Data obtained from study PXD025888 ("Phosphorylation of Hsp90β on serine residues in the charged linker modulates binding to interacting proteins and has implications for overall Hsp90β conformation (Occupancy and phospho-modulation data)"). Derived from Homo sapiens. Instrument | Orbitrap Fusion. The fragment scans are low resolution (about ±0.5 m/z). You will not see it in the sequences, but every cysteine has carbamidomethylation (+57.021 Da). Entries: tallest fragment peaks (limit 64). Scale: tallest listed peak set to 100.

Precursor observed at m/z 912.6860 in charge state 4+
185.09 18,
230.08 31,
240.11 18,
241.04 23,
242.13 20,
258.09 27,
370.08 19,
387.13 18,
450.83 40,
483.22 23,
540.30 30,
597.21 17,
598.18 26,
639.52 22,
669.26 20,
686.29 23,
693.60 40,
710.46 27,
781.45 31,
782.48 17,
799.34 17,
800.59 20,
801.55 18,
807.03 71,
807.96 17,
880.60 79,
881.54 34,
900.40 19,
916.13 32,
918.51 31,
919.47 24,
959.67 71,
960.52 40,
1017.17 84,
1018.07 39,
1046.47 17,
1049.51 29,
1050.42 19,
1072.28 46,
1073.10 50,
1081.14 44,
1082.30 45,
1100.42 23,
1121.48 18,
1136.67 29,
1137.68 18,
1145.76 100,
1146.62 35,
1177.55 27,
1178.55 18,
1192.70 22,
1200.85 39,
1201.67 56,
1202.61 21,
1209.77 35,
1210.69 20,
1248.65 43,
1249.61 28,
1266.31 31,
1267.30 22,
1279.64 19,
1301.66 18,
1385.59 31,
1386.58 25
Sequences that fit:
* QEELDAMTQALQEQDSAFGAVHAQMHAAVGQLGR[Label:13C(6)15N(4)] - confident
Modified residues: a heavy SILAC label on R34
Molecular formula: C146[13C]6H241N43[15N]4O53S2
Calculated monoisotopic mass: 3646.7132 Da
Matched intensity: 68%
Bonds covered: 22 of 33
Source protein: Protein PML (PML, P29590)
Location: 237-270
Protein's organism: Homo sapiens
Neutral mass: 3646.715 Da
Order not shown by the fragments: Q1-E2, L4-A6, M7-Q9, F18-V21, G30-G33
Matched peaks:
1145.76 → y_22²⁺
1017.17 → y_20²⁺
880.60 → y_17²⁺
959.67 → y_19²⁺
807.03 → y_23³⁺ or y_16²⁺
1081.14 → y_21²⁺
1248.65 → y_12
693.60 → y_13²⁺
1200.85 → b_22²⁺
1209.77 → y_23²⁺
916.13 → y_18²⁺
230.08 → a_2
1266.31 → y_24²⁺
1385.59 → y_13
781.45 → y_8
918.51 → y_9
540.30 → y_5
1049.51 → y_10
1249.61 → y_12 M+1
710.46 → y_7
1177.55 → y_11
258.09 → b_2
598.18 → b_5-NH3
1386.58 → y_13 M+1
483.22 → y_4 or b_4-NH3
686.29 → b_6
241.04 → b_2-NH3
1100.42 → b_10-NH3
639.52 → y_6
669.26 → b_6-NH3
900.40 → b_8-H2O
370.08 → b_3-NH3
1050.42 → y_10 M+1
185.09 → y_1
1178.55 → y_11 M+1
387.13 → b_3
1301.66 → y_25²⁺
240.11 → b_2-H2O
782.48 → y_8 M+1
799.34 → b_7-H2O
1046.47 → b_9
597.21 → b_5-H2O